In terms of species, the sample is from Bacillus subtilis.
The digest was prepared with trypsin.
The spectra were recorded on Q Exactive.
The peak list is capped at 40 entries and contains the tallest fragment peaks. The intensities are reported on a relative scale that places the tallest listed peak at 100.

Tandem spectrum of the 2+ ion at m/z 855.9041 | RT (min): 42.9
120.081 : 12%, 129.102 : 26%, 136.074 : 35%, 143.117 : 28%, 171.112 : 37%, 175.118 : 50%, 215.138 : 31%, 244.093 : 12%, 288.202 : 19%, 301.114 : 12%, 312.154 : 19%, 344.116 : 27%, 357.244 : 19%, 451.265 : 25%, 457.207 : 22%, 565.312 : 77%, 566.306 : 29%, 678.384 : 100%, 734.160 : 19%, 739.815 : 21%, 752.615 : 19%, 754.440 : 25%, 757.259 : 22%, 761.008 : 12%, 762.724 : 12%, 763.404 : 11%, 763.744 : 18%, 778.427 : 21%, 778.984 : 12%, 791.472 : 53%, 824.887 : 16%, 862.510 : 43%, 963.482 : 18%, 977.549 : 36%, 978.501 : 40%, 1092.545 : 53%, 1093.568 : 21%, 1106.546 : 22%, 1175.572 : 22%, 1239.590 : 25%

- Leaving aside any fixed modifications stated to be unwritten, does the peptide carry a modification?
  Yes. Reportable: oxidation on M6.

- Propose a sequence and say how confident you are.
  VAGDEM(ox)DDAIINYIR - almost certain

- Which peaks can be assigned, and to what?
  136.074 (Y immonium), 143.117 (a(2)), 171.112 (b(2)), 175.118 (y(1)), 244.093 (int(AGD)), 288.202 (y(2)), 451.265 (y(3)), 565.312 (y(4)), 678.384 (y(5)), 791.472 (y(6)), 862.510 (y(7)), 977.549 (y(8)), 1239.590 (y(10))

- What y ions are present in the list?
  y1, y2, y3, y4, y5, y6, y7, y8 and y10.